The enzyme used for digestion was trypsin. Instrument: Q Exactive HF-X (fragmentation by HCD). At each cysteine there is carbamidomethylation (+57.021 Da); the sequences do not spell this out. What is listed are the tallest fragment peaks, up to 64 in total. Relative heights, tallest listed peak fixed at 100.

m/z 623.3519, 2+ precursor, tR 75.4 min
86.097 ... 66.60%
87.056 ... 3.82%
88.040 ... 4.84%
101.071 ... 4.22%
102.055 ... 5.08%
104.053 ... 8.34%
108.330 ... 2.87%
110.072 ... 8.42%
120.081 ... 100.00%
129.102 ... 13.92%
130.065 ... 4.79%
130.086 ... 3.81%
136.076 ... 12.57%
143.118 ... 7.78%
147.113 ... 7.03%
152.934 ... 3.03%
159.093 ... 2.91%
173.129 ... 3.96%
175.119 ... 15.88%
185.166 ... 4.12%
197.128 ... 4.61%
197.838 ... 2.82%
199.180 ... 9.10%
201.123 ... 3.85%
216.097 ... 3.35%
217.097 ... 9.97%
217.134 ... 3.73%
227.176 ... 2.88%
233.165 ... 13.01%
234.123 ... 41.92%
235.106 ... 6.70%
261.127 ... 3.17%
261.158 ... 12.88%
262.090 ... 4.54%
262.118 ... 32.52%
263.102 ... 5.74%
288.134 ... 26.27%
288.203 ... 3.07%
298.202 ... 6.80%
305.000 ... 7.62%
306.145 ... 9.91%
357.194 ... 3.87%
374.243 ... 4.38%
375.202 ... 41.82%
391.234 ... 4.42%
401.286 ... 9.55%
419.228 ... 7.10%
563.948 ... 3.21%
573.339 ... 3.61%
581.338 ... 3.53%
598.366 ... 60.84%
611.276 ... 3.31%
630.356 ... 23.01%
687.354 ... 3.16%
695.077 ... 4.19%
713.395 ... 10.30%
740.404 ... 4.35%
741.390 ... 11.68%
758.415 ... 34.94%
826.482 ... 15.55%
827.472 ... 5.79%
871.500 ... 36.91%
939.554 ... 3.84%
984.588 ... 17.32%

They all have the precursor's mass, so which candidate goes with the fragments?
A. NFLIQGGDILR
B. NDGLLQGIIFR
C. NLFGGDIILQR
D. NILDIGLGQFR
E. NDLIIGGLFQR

Result: A, NFLIQGGDILR. Matching the b and y ions to the spectrum gives 10 for A, 1 for B, 3 for C, 1 for D and 1 for E.

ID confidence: very high, 99%
Fragment assignments: 175.119 = y1 +R, 288.203 = y2 +L, 401.286 = y3 +I, 573.339 = y5 +GD, 630.356 = y6 +G, 758.415 = y7 +Q, 871.500 = y8 +I, 984.588 = y9 +L, 262.118 = b2 +NF, 375.202 = b3 +L, 740.404 = y7-H2O, 741.390 = y7-NH3, 357.194 = b3-H2O, 87.056 = a1, 234.123 = a2, 199.180 = int(LI-CO), 227.176 = int(LI), 233.165 = int(FL-CO), 261.158 = int(FL), 374.243 = int(FLI), 86.097 = imm. L/I, 88.040 = imm. D, 101.071 = imm. Q, 120.081 = imm. F